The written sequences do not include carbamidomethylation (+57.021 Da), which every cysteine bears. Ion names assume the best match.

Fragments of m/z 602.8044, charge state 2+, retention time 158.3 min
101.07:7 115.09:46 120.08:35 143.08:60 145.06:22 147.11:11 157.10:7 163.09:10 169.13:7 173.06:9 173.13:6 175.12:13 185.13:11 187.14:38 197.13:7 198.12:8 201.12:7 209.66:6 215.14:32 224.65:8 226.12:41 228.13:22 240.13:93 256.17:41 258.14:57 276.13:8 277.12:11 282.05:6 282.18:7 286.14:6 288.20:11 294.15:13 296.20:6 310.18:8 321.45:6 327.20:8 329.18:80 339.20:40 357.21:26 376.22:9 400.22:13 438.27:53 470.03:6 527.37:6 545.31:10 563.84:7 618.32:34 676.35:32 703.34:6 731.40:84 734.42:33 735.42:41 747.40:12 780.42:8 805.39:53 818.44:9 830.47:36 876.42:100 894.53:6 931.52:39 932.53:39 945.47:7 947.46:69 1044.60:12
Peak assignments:
  175.12 y(1)
  288.20 y(2)
  545.31 y(4)
  676.35 y(5)
  805.39 y(6)
  876.42 y(7)
  947.46 y(8)
  145.06 b(1)
  258.14 b(2)
  329.18 b(3)
  400.22 b(4)
  240.13 b(2)-H2O
  256.17 int. LAA
  101.07 imm(Q)
Possible peptides:
#1 (+43.01)-TLAAEMQELR: very strong
Molecular formula: C49H85N15O18S
Calculated mass: 1203.5918 Da
Mass error: +2.1 ppm
Organism: Homo sapiens
Residues whose order the peaks leave open: Q7-E8

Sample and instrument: Biological source: Homo sapiens. Sample details: material: cells; strain: 143B.TK- and its rho0 derivative (mixed); method: SILAC labelling, Q Exactive; silac mix: rho0 cells versus parental 143B.TK- cells. Enzyme: trypsin. Fragmentation type: HCD.